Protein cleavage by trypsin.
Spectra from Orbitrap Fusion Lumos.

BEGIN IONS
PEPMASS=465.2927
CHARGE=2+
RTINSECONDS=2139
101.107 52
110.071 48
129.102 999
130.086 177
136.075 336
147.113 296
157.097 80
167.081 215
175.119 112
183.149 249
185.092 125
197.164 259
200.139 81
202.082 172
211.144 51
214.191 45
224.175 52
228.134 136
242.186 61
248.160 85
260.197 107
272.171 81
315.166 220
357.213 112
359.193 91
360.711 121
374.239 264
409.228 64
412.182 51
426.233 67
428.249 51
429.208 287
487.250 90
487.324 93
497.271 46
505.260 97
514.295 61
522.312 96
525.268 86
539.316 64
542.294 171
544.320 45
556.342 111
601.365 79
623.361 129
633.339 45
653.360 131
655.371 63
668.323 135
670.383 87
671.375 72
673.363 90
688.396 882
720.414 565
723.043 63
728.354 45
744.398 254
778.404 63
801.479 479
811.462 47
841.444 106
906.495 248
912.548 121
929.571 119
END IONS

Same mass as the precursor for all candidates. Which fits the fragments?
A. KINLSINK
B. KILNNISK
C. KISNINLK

Answer: C, KISNINLK. Matched b and y ions: 6 for A, 4 for B and 10 for C.

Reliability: near certain
Assigned peaks: [(147.113, "y_1 +K"), (260.197, "y_2 +L"), (374.239, "y_3 +N"), (487.324, "y_4 +I"), (601.365, "y_5 +N"), (688.396, "y_6 +S"), (801.479, "y_7 +I"), (242.186, "b_2 +KI"), (556.342, "b_5 +SNI"), (670.383, "b_6 +N"), (129.102, "y_1-H2O"), (130.086, "y_1-NH3"), (357.213, "y_3-NH3"), (671.375, "y_6-NH3"), (224.175, "b_2-H2O"), (426.233, "b_4-NH3"), (539.316, "b_5-NH3"), (653.360, "b_6-NH3"), (101.107, "a_1"), (214.191, "a_2"), (929.571, "precursor"), (315.166, "internal-ISN"), (428.249, "internal-ISNI"), (429.208, "internal-SNIN")]